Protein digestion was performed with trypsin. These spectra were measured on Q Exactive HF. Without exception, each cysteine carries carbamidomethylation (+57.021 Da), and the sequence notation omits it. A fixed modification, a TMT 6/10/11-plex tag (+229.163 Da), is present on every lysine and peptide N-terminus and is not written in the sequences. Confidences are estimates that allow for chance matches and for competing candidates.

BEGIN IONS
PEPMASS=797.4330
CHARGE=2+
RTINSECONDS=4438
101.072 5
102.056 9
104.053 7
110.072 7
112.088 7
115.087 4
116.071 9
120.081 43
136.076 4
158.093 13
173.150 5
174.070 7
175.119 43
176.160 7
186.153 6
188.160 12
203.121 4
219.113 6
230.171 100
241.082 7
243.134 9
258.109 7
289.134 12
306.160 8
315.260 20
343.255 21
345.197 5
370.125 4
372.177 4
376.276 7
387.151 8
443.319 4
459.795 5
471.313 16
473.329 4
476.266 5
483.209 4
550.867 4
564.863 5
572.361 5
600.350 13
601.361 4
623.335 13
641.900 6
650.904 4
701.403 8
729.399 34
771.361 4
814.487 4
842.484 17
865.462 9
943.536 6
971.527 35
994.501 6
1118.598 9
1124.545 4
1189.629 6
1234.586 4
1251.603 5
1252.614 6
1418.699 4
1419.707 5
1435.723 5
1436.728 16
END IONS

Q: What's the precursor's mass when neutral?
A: 1592.851 Da, calculated as (m/z − 1.00728) × 2.

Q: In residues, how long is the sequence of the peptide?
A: 11 residues long.

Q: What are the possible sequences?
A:
1) LQEELEFAVMR - secure

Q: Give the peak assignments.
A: immonium Q at 101.07; immonium E at 102.06; immonium M at 104.05; immonium R-NH3 at 112.09; immonium F at 120.08; y1-NH3 at 158.09; y1 at 175.12; int(FA) at 219.11; whole tag at 230.17; int(EL) at 243.13; int(QE) at 258.11; y2-NH3 at 289.13; y2 at 306.16; a1 at 315.26; b1 at 343.26; int(EEL) at 372.18; int(QEE) at 387.15; a2 at 443.32; b2 at 471.31; y4 at 476.27; a3 at 572.36; y5 at 623.34; a4 at 701.40; b4 at 729.40; a5 at 814.49; b5 at 842.48; y7 at 865.46; a6 at 943.54; b6 at 971.53; y8 at 994.50; b7 at 1118.60; b8 at 1189.63; y10-NH3 at 1234.59; y10 at 1251.60; y10 isotope at 1252.61

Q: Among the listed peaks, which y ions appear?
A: y1, y2, y4, y5, y7, y8 and y10.

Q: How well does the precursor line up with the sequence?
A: Taking 797.4290 as the calculated m/z, the error equals +5.0 ppm.